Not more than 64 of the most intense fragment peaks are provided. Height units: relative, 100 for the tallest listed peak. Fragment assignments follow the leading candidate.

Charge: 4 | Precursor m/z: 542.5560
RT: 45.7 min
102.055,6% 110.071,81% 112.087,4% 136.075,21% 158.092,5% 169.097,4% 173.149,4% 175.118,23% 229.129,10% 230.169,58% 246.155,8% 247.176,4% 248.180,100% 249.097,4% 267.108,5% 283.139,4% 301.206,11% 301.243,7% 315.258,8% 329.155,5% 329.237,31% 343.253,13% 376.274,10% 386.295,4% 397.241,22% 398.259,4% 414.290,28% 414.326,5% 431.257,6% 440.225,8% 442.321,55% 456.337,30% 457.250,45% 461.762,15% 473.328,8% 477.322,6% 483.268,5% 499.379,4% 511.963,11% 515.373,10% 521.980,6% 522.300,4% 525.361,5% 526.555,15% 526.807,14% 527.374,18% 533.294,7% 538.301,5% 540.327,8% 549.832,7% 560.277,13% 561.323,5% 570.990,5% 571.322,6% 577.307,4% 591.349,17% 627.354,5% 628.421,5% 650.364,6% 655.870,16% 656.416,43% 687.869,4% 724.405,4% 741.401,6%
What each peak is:
- 102.055: immonium E
- 110.071: immonium H
- 112.087: immonium R-NH3
- 158.092: y1-NH3
- 175.118: y1
- 229.129: y4++
- 230.169: intact tag
- 283.139: internal PAN
- 301.206: b1
- 386.295: a2
- 397.241: b5++
- 414.290: b2
- 440.225: y4-NH3
- 457.250: y4
- 461.762: b6++
- 499.379: a3
- 526.555: precursor-CH4SO++++
- 526.807: precursor-CH4SO++++ iso1
- 527.374: b3
- 533.294: b10+++
- 538.301: precursor-NH3++++
- 549.832: y8++
- 570.990: b11+++
- 571.322: b11+++ iso1
- 627.354: y6
- 628.421: a4
- 655.870: y10-CH4SO++
- 656.416: b4
- 687.869: y10++
- 741.401: y7
Possible peptides:
* [TMT6plex]-ALIEHEM[Oxidation]K[TMT6plex]NGIPANR (0.99)
Modifications: a TMT 6/10/11-plex tag on the N-terminus, oxidation on M7 and a TMT 6/10/11-plex tag on K8; Elemental formula: C88[13C]8H161N25[15N]2O27S; Calculated monoisotopic mass: 2166.1985 Da; Explained intensity: 52%; Bonds covered: 12 of 14; Source protein: Acyl-protein thioesterase 2 (Lypla2, Q9WTL7); Species: Mus musculus; Measured neutral mass: 2166.195 Da

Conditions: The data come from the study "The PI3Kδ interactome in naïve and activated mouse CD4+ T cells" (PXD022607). The material is from Mus musculus. Conditions of this sample: material: CD4+ T cell blasts; extract: streptavidin affinity purification; mixed: p110δ-AviTag vs control pull-down, unstimulated vs TCR-stimulated. Proteolytic enzyme: trypsin. For these measurements the instrument was Q Exactive Plus and fragmentation was done by HCD.